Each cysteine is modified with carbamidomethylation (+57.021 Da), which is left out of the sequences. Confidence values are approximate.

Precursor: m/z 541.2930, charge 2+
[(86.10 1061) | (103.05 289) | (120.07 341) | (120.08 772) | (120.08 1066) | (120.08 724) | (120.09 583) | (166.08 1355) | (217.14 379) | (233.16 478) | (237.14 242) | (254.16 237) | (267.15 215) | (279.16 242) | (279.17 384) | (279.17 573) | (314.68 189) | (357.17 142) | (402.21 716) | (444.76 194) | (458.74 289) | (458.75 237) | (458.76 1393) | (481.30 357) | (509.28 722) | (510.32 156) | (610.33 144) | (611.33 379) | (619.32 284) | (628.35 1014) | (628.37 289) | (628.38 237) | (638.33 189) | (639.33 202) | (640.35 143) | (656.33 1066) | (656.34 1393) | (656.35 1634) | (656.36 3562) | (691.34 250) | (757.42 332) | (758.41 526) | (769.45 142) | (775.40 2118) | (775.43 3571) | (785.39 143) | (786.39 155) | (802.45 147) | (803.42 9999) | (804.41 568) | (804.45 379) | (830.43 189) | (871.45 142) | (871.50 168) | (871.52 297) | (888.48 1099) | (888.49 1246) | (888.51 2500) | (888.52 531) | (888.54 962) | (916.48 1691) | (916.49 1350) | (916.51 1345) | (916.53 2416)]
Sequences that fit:
1. SLLGIFDGIF: 50%
Measured neutral mass: 1080.571 Da
Marked peaks: 86.10 immonium L/I; 120.08 immonium F; 166.08 y1; 279.17 y2; 775.43 a8; 803.42 b8; 888.52 a9; 916.51 b9

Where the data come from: The sample comes from Homo sapiens. The sample: strain: induced pluripotent stem cell line 606A1, passage 46; material: cell lysate. Protease used: trypsin. The mass spectrometer used for acquisition was TripleTOF 5600.